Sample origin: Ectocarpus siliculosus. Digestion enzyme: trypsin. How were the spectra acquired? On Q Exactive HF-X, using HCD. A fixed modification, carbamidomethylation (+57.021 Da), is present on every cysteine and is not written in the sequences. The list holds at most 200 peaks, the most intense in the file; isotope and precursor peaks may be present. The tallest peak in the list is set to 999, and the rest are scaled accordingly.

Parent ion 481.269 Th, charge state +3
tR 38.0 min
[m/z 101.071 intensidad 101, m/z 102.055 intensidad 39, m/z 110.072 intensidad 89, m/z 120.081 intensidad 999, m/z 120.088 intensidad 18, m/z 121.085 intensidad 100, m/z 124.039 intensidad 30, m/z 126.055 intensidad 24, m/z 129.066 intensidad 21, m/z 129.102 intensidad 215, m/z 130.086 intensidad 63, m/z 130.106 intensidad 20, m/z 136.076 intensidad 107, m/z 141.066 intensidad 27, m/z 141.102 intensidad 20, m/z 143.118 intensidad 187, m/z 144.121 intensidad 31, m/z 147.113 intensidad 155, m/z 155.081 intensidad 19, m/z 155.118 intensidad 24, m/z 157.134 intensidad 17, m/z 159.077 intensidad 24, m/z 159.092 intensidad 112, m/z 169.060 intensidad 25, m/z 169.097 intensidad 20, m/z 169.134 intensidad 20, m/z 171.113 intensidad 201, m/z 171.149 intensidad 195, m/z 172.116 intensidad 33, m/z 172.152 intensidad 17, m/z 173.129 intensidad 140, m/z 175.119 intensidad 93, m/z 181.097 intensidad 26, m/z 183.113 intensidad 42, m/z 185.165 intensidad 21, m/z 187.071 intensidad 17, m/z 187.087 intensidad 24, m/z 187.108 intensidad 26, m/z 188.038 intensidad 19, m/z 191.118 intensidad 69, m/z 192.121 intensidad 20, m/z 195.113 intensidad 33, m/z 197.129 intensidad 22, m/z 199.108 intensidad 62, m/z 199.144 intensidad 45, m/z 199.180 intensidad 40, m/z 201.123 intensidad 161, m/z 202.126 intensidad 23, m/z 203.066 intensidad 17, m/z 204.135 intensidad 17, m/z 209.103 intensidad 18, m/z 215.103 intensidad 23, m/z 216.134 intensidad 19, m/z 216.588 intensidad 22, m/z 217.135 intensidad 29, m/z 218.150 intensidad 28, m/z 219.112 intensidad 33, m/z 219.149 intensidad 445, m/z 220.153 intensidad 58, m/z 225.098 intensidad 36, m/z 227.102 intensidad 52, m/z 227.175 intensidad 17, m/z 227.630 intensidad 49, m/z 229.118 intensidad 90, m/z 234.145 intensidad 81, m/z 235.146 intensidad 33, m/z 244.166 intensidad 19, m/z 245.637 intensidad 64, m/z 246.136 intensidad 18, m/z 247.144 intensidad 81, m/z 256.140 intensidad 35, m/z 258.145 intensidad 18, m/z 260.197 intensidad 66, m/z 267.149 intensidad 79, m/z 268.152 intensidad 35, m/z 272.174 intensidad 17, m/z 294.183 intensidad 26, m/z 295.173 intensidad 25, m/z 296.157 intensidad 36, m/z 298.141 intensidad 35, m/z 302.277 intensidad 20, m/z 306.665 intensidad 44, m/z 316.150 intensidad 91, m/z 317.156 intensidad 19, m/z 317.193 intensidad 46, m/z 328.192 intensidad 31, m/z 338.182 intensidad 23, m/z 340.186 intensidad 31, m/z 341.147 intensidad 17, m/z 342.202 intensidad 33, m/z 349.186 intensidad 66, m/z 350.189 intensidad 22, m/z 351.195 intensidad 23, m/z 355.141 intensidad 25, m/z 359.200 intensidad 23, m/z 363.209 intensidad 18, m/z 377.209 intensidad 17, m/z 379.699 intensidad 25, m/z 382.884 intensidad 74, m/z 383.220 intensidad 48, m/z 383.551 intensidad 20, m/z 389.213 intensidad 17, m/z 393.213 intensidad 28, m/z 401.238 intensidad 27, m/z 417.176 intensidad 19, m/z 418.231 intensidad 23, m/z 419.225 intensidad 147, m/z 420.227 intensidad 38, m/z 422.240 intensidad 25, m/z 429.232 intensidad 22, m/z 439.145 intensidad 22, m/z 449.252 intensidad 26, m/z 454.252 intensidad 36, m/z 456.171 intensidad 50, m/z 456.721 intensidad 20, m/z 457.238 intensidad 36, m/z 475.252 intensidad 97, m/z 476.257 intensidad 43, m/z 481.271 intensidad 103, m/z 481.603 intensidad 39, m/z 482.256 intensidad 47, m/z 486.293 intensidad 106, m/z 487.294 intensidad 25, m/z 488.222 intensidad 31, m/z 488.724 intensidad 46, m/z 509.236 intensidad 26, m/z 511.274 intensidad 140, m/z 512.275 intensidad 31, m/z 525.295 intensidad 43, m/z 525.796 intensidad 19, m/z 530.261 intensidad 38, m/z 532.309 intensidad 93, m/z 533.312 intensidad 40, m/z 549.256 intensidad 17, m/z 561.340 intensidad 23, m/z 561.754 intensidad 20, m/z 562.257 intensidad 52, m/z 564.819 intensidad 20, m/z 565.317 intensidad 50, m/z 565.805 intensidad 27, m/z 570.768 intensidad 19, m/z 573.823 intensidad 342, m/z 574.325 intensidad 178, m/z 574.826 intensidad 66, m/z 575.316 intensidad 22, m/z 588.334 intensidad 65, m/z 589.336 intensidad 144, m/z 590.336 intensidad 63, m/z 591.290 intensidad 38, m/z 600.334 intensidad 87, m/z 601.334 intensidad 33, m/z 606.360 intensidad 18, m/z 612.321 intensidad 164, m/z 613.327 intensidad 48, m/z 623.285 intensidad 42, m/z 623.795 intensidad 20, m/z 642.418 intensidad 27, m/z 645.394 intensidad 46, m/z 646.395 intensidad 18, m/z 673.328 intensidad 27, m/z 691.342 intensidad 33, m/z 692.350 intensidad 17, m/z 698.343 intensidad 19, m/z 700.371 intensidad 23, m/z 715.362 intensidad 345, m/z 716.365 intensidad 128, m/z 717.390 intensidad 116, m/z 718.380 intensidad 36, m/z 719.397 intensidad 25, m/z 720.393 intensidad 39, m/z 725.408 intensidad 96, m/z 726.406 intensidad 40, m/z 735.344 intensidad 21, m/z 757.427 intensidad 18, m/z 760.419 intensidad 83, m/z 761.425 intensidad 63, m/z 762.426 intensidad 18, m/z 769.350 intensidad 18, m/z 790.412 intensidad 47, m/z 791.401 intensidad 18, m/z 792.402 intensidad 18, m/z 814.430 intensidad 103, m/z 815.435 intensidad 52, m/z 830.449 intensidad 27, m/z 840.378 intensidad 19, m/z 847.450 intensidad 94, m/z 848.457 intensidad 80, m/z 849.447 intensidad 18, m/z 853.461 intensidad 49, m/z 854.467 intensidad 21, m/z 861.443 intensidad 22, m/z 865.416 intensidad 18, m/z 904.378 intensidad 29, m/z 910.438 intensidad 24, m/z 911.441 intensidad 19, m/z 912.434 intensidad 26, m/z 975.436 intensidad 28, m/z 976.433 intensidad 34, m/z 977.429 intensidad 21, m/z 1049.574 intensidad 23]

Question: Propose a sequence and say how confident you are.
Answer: {"PPTPPVQLTGHAAR": "confident"}

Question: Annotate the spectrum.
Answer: 101.071: immonium Q, 110.072: immonium H, 175.119: y1, 195.113: b2, 227.630: y4^2+, 256.140: y5^2+, 306.665: y6^2+, 317.193: y3, 363.209: y7^2+, 382.884: y11^3+, 383.220: y11^3+ isotope, 383.551: y11^3+ 2nd isotope, 393.213: b4, 418.231: y8-H2O^2+, 454.252: y4, 481.271: precursor^3+, 481.603: precursor^3+ isotope, 511.274: y5, 512.275: y5 isotope, 525.295: y10^2+, 525.796: y10^2+ isotope, 561.340: a6, 564.819: y11-H2O^2+, 573.823: y11^2+, 574.325: y11^2+ isotope, 574.826: y11^2+ 2nd isotope, 589.336: b6, 590.336: b6 isotope, 612.321: y6, 613.327: y6 isotope, 700.371: b7-NH3, 717.390: b7, 725.408: y7, 726.406: y7 isotope, 853.461: y8, 854.467: y8 isotope